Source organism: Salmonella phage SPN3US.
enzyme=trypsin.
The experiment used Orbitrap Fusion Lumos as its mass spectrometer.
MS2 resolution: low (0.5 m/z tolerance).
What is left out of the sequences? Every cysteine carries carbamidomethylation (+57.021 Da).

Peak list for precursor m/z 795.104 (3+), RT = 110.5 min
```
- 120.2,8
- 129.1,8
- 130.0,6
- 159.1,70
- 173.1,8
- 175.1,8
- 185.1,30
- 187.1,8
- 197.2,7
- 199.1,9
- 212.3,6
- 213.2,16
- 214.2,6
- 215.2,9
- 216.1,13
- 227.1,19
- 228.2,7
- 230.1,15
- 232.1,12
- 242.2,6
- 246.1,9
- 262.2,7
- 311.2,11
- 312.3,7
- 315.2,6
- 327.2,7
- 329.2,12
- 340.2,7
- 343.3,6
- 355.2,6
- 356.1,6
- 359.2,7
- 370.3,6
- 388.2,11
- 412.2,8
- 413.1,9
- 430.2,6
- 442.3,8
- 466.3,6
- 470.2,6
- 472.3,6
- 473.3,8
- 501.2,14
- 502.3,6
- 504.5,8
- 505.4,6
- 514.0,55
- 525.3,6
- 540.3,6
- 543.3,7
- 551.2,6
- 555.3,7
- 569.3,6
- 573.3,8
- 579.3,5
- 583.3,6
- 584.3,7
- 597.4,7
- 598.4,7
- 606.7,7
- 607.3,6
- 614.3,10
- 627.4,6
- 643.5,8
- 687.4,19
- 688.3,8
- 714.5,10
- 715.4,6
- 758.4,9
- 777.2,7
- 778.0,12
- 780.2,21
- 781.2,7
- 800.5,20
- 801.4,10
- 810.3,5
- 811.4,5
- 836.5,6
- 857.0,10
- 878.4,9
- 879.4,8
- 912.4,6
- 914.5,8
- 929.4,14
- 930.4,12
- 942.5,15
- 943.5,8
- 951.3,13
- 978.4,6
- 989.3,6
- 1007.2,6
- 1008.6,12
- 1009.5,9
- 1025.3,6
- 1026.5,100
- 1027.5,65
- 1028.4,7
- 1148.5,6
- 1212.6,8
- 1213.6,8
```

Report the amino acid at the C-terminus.
Residue: arginine (R).

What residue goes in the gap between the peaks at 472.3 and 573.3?
The residue mass of threonine (T) is 101.0, which matches the gap of 101.0.

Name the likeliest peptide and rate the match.
ATSQLLTNLTQWPELNTLLAR
P(correct): 0.99
Other possibilities: nothing close

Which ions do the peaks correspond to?
imm(W) (159.1); b2 (173.1); y1 (175.1); a3 (232.1); y2 (246.1); y3 (359.2); b4 (388.2); y4 (472.3); a5 (473.3); b5 (501.2); b5+i (502.3); y9^2 (514.0); y5-H2O (555.3); y5 (573.3); b6 (614.3); y6 (687.4); y6+i (688.3); y13^2 (778.0); y7 (800.5); y7+i (801.4); y8-NH3 (912.4); a9 (914.5); y8 (929.4); b9 (942.5); b9+i (943.5); y9-H2O (1008.6); y9 (1026.5); y9+i (1027.5); y10 (1212.6)

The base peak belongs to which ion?
The peak at m/z 1026.5 is y9: the last 9 residues (PELNTLLAR), charge 1+.

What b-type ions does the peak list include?
b2, b4, b5, b6 and b9.

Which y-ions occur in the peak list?
y1, y2, y3, y4, y5, y6, y7, y8, y9, y10 and y13.